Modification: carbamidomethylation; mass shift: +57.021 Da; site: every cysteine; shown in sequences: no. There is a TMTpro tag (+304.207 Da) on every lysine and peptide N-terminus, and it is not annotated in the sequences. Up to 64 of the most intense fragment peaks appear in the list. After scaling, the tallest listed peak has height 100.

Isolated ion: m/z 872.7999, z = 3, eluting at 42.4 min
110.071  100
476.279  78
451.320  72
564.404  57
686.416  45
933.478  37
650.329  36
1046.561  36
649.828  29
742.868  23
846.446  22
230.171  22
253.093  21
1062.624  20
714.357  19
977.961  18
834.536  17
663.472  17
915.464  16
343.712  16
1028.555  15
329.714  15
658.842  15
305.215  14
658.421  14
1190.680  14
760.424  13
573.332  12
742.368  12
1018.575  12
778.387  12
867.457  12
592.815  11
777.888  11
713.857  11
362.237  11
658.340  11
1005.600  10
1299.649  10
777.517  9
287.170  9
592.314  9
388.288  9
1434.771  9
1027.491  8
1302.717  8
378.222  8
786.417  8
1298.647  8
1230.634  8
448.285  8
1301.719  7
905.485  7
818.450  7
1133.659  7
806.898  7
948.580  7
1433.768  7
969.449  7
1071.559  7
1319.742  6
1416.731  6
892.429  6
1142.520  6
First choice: GNPICSLHDQGAGGNGNVLK [very high]
PTMs: only the fixed ones; Monoisotopic mass: 2615.3735 Da; Precursor error: +1.7 ppm; Matched intensity: 78%; Protein match: Phosphoribosylformylglycinamidine synthase (PFAS, O15067); Species: Homo sapiens; Order not shown by the fragments: none
Fragment assignments: 110.071 = imm H, 253.093 = internal-HD, 305.215 = intact tag, 362.237 = b1, 448.285 = a2, 451.320 = y1, 476.279 = b2, 564.404 = y2, 573.332 = b3, 592.314 = b8^2+, 592.815 = b8^2+ isotope, 649.828 = b9^2+, 650.329 = b9^2+ isotope, 658.421 = a4, 663.472 = y3, 686.416 = b4, 713.857 = b10^2+, 714.357 = b10^2+ isotope, 742.368 = b11^2+, 777.517 = y4, 777.888 = b12^2+, 778.387 = b12^2+ isotope, 818.450 = a5, 834.536 = y5, 846.446 = b5, 905.485 = a6, 915.464 = b6-H2O, 933.478 = b6, 948.580 = y6, 1005.600 = y7, 1028.555 = b7-H2O, 1046.561 = b7, 1062.624 = y8, 1133.659 = y9, 1190.680 = y10, 1298.647 = b9, 1299.649 = b9 isotope, 1301.719 = y11-NH3, 1302.717 = y11-NH3 isotope, 1416.731 = y12-NH3, 1433.768 = y12, 1434.771 = y12 isotope

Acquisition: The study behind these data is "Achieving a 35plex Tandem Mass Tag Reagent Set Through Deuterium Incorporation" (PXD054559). Taxon: Homo sapiens. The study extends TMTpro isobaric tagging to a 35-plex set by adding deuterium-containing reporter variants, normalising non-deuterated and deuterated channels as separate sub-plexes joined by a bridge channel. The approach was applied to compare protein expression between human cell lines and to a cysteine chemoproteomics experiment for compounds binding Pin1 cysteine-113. The sample: material: cells. Digested with trypsin. The data were collected using HCD fragmentation.